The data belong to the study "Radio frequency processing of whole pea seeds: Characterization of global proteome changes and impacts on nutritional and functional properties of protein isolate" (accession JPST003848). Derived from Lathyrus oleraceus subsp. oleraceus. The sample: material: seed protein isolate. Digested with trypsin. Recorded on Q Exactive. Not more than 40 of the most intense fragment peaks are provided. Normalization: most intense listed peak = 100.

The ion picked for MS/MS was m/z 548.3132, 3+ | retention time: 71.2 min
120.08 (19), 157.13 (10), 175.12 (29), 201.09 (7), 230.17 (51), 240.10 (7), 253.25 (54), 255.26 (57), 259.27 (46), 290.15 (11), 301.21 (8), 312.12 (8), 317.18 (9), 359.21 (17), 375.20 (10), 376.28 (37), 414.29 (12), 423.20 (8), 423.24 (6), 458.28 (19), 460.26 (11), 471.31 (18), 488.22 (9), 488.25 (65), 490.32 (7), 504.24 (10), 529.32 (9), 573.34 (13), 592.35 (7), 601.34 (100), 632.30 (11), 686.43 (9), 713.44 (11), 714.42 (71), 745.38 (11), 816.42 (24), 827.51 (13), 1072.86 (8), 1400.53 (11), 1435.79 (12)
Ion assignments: y1 +R (175.12); y3 +AE (375.20); y4 +E (504.24); y5 +Q (632.30); y6 +L (745.38); y7 +A (816.42); b1 +(tmt)-E (359.21); b2 +E (488.25); b3 +L (601.34); b4 +L (714.42); b5 +I (827.51); a2 (460.26); a3 (573.34); a4 (686.43); internal EA (201.09); whole tag (230.17)
Leading candidate: (tmt)-EELLIALQEAER
Confidence: high
Other candidates: none
Modified residues: a TMT 6/10/11-plex tag on the N-terminus; Molecular formula: C69[13C]4H124N17[15N]O24; Precursor error: +2.3 ppm; Bonds covered: 10 of 11; Species: Pisum sativum